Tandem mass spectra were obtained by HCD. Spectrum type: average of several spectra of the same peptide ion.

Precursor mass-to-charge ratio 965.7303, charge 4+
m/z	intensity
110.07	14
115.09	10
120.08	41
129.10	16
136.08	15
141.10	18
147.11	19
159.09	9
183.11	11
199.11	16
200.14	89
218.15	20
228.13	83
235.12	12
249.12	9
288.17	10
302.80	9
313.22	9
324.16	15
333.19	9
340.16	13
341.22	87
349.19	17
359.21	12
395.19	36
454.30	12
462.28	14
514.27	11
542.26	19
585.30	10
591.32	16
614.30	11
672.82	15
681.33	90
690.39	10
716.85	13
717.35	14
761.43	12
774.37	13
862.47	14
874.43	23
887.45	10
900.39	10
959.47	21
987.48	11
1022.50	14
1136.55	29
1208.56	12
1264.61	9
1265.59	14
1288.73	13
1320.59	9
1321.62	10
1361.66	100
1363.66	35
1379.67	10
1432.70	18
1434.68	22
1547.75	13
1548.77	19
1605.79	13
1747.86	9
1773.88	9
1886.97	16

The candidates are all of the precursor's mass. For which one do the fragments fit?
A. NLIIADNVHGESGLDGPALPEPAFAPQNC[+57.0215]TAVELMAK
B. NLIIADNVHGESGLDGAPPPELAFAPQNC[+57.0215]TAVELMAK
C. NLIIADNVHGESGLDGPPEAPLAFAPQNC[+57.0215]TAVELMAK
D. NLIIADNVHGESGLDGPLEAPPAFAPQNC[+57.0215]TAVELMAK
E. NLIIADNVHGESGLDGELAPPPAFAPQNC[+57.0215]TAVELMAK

A, which is NLIIADNVHGESGLDGPALPEPAFAPQNC[+57.0215]TAVELMAK. Ion matches (b and y): 26 for A, 23 for B, 21 for C, 23 for D and 23 for E.

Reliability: almost certain
Ions assigned:
* 110.07 = immonium H
* 120.08 = immonium F
* 129.10 = y1-H2O
* 147.11 = y1
* 200.14 = a2
* 218.15 = y2
* 228.13 = b2
* 313.22 = a3
* 324.16 = internal PEP
* 340.16 = internal PQN
* 341.22 = b3
* 349.19 = y3
* 395.19 = internal PEPA
* 454.30 = b4
* 462.28 = y4
* 542.26 = internal PEPAF
* 591.32 = y5
* 672.82 = y12-NH3++
* 681.33 = y12++
* 690.39 = y6
* 716.85 = y13++
* 717.35 = y13++ 13C
* 761.43 = y7
* 862.47 = y8
* 874.43 = y16++
* 887.45 = b18++
* 987.48 = y18++
* 1022.50 = y9
* 1136.55 = y10
* 1264.61 = y11
* 1361.66 = y12
* 1432.70 = y13
* 1548.77 = b15
* 1605.79 = b16
* 1747.86 = y16
* 1773.88 = b18
* 1886.97 = b19